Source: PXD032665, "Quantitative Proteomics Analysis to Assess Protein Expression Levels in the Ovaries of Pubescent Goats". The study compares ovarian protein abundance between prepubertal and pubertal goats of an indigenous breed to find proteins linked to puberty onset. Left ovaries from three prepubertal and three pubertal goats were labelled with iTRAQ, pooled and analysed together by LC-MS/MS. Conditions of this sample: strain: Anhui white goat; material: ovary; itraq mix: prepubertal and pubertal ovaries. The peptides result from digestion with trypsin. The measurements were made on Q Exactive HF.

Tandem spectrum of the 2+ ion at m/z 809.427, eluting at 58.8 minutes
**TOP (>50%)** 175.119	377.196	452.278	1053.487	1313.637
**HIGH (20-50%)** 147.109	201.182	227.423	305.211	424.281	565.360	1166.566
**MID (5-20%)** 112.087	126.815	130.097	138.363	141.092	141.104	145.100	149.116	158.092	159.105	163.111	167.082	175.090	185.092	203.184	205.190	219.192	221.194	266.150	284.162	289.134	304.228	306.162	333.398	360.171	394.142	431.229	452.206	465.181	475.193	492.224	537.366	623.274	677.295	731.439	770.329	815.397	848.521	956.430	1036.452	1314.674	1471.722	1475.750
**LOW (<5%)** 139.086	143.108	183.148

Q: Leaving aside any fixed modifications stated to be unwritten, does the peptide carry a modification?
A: Yes, the peptide bears an iTRAQ 8-plex tag on the N-terminus.

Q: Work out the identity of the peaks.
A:
y1 +R 175.119
y2 +M 306.162
y3 +A 377.196
y4 +D 492.224
y5 +M 623.274
y6 +F 770.329
y8 +SV 956.430
y9 +P 1053.487
y10 +L 1166.566
b1 +[iTRAQ8plex]-F 452.278
b2 +L 565.360
b5 +PSV 848.521
y1-NH3 158.092
y2-NH3 289.134
y3-NH3 360.171
y4-NH3 475.193
y9-NH3 1036.452
b4-H2O 731.439
a1 424.281
a2 537.366
PS-H2O internal 167.082
PS internal 185.092
PSV-H2O internal 266.150
PSV internal 284.162
FMD internal 394.142
PSVF internal 431.229
FMDA internal 465.181
PSVFMD internal 677.295
imm R-NH3 112.087
tag ion 305.211

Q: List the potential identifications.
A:
1) [iTRAQ8plex]-FLPSVFMDAMR 99%

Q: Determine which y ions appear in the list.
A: y1, y2, y3, y4, y5, y6, y8, y9 and y10.

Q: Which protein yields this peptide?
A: DnaJ heat shock protein family (Hsp40) member C13 (DNAJC13, A0A452E7Q8), residues 1899 to 1909; it is shared, with other genes numbering 3.

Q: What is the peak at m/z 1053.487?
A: Peak at m/z 1053.487, assigned y9: the last 9 residues (PSVFMDAMR), charge 1+.

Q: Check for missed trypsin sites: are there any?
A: No missed sites.